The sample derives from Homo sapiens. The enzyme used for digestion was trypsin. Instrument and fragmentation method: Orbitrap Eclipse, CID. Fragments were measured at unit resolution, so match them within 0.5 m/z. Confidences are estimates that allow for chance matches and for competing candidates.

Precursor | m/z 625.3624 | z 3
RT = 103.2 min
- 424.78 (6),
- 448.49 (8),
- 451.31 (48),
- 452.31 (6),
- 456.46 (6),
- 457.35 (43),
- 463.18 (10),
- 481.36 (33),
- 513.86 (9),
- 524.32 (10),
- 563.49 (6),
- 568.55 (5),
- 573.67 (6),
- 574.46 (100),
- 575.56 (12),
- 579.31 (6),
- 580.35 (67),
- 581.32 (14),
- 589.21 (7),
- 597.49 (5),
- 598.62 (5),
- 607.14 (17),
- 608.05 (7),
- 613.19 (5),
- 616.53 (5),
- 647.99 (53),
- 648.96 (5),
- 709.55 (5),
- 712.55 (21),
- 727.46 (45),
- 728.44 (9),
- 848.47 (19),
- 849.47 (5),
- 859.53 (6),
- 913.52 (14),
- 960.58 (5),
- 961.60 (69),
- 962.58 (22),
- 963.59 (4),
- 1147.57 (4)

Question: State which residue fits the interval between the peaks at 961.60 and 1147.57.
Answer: The two peaks differ by 185.97; this matches tryptophan (W), residue mass 186.08.

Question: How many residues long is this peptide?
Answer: 10 amino acid residues.

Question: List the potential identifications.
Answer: [TMTpro]-FLDPAIWFEK[TMTpro]
How sure: 99%

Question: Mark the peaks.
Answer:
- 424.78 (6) [b5++],
- 448.49 (8) [none],
- 451.31 (48) [y1],
- 452.31 (6) [b1],
- 456.46 (6) [none],
- 457.35 (43) [y4++],
- 463.18 (10) [none],
- 481.36 (33) [b6++],
- 513.86 (9) [y5++],
- 524.32 (10) [none],
- 563.49 (6) [none],
- 568.55 (5) [none],
- 573.67 (6) [none],
- 574.46 (100) [b7++],
- 575.56 (12) [none],
- 579.31 (6) [none],
- 580.35 (67) [y2],
- 581.32 (14) [y2 isotope],
- 589.21 (7) [none],
- 597.49 (5) [none],
- 598.62 (5) [none],
- 607.14 (17) [none],
- 608.05 (7) [none],
- 613.19 (5) [none],
- 616.53 (5) [none],
- 647.99 (53) [b8++],
- 648.96 (5) [none],
- 709.55 (5) [none],
- 712.55 (21) [b9++],
- 727.46 (45) [y3],
- 728.44 (9) [y3 isotope],
- 848.47 (19) [b5],
- 849.47 (5) [b5 isotope],
- 859.53 (6) [none],
- 913.52 (14) [y4],
- 960.58 (5) [none],
- 961.60 (69) [b6],
- 962.58 (22) [b6 isotope],
- 963.59 (4) [none],
- 1147.57 (4) [b7]

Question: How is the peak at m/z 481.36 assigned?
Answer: Assignment for m/z 481.36: b6++, i.e. the first 6 residues (FLDPAI), charge 2+.